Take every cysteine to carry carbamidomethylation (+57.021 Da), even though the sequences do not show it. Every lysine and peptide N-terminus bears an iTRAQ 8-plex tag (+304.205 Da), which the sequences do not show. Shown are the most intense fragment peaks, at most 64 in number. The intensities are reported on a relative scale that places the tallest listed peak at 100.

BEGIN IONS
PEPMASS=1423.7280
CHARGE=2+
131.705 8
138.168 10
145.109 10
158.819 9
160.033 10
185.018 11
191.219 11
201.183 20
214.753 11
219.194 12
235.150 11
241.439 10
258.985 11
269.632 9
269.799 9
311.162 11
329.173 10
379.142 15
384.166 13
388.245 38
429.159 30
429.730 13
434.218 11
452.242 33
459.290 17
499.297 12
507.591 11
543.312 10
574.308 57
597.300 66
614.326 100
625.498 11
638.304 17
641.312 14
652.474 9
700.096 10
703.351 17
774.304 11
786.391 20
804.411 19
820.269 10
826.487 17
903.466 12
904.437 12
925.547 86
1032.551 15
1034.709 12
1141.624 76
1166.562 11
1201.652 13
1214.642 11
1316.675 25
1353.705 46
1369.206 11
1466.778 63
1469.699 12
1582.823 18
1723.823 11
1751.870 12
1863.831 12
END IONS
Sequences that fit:
#1 M[Oxidation]ADETVQAVDLPDTDVLVPGAVRD (prob. 0.90)
PTMs: oxidation on M1
Error: +3.2 ppm
Share of listed intensity explained: 47%
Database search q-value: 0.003
Protein match: Uncharacterized protein (PTTT1_LOCUS21643, A0A8J9TC87)
Position in protein: 231-254
Organism: Phaeodactylum tricornutum
Matched peaks:
429.159 internal PDTD
452.242 b1
459.290 b2-CH4SO
597.300 y6-NH3
614.326 y6
638.304 b3
641.312 internal PDTDVL
826.487 y8
925.547 y9
1141.624 y11
1166.562 b8
1353.705 y13
1466.778 y14

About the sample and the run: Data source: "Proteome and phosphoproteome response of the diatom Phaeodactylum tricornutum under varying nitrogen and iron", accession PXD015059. Organism(s): Phaeodactylum tricornutum. The diatom Phaeodactylum tricornutum was grown under varying iron levels over a diel cycle, or under short-term nitrogen changes with different nitrogen sources. The proteome and phosphoproteome were profiled with iTRAQ labelling to find phosphorylation changes tied to nutrient status. The sample: material: cells. The enzyme used for digestion was trypsin. The mass spectrometer was LTQ Orbitrap Velos.